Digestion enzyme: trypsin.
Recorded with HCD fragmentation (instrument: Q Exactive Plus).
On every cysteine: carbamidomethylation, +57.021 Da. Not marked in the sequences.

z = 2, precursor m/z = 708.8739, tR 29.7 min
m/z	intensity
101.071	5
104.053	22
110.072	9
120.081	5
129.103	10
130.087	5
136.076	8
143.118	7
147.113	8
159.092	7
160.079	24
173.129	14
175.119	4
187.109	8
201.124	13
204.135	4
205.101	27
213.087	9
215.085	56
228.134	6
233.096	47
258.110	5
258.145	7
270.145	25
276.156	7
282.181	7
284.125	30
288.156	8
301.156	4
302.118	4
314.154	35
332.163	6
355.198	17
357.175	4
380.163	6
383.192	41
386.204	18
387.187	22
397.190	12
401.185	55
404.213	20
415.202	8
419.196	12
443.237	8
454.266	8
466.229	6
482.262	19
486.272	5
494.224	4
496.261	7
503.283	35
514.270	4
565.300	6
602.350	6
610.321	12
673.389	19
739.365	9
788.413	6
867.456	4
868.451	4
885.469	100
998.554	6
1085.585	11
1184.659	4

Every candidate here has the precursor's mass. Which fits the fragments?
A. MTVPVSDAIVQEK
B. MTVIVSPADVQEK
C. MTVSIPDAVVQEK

Choose C, MTVSIPDAVVQEK. For the b and y ions, the match counts are 8 for A, 8 for B and 15 for C.

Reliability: very high
Peak annotations:
| m/z | ion |
|---|---|
| 885.469 | y8 |
| 215.085 | b2-H2O |
| 401.185 | b4-H2O |
| 233.096 | b2 |
| 383.192 | int PDAV |
| 503.283 | y4 |
| 314.154 | b3-H2O |
| 284.125 | int PDA |
| 205.101 | a2 |
| 270.145 | int TVS-H2O |
| 104.053 | imm(M) |
| 387.187 | y3-NH3 |
| 404.213 | y3 |
| 673.389 | y6 |
| 482.262 | int PDAVV |
| 386.204 | y3-H2O |
| 173.129 | int TV-CO |
| 201.124 | int TV |
| 419.196 | b4 |
| 610.321 | int PDAVVQ |
| 1085.585 | y10 |
| 129.103 | y1-H2O |
| 213.087 | int PD |
| 443.237 | y8²⁺ |
| 187.109 | int VS |
| 147.113 | y1 |
| 288.156 | int TVS |
| 276.156 | y2 |
| 258.145 | y2-H2O |
| 332.163 | b3 |
| 602.350 | y5 |
| 998.554 | y9 |
| 228.134 | int VQ |
| 788.413 | y7 |
| 130.087 | y1-NH3 |
| 101.071 | imm(Q) |
| 258.110 | int QE |
| 1184.659 | y11 |
| 357.175 | int VQE |
| 514.270 | b5-H2O |
| 867.456 | y8-H2O |